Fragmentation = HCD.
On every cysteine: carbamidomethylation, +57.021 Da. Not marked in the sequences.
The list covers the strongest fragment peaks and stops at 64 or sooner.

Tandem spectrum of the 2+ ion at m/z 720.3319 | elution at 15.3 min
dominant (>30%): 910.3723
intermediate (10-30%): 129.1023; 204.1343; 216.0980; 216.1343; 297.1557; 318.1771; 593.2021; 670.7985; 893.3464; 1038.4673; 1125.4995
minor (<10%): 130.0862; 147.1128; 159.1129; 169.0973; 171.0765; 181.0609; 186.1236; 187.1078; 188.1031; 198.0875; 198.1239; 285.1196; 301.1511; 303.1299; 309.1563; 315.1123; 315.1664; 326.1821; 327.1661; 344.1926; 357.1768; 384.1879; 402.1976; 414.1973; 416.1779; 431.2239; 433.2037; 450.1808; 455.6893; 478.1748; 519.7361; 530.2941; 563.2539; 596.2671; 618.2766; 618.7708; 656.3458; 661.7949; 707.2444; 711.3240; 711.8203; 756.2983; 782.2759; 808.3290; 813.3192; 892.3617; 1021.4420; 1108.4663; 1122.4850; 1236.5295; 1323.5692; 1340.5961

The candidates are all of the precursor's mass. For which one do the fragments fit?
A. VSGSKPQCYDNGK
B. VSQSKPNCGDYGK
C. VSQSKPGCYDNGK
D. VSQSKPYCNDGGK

C
b and y ions that find a matching peak: 12 for A, 17 for B, 22 for C and 17 for D.

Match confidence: 99%
Fragment matches: 129.10 = y1-H2O+, 130.09 = y1-NH3+, 147.11 = y1+, 159.11 = a2+, 169.10 = b2-H2O+, 186.12 = y2-H2O+, 187.11 = b2+, 188.10 = int(SQ-CO), 198.09 = int(SQ-H2O), 198.12 = int(SK-H2O), 204.13 = y2+, 216.10 = int(SQ), 216.13 = int(SK), 285.12 = int(SQS-H2O), 297.16 = b3-H2O+, 301.15 = y3-NH3+, 303.13 = int(SQS), 315.11 = int(PGC), 315.17 = b3+, 318.18 = y3+, 326.18 = int(QSK-H2O), 344.19 = int(QSK), 384.19 = b4-H2O+, 402.20 = b4+, 416.18 = y4-NH3+, 431.22 = int(SQSK), 433.20 = y4+, 455.69 = y8++, 478.17 = int(PGCY), 519.74 = y9++, 530.29 = b5+, 563.25 = y10++, 593.20 = int(PGCYD), 596.27 = y5+, 618.28 = y11-H2O++, 618.77 = b11++, 661.79 = y12-H2O++, 670.80 = y12++, 707.24 = int(PGCYDN), 711.32 = precursor-H2O++, 711.82 = precursor-NH3++, 756.30 = y6+, 813.32 = y7+, 892.36 = y8-H2O+, 893.35 = y8-NH3+, 910.37 = y8+, 1021.44 = y9-NH3+, 1038.47 = y9+, 1108.47 = y10-NH3+, 1122.49 = b10+, 1125.50 = y10+, 1236.53 = b11+, 1323.57 = y12-NH3+, 1340.60 = y12+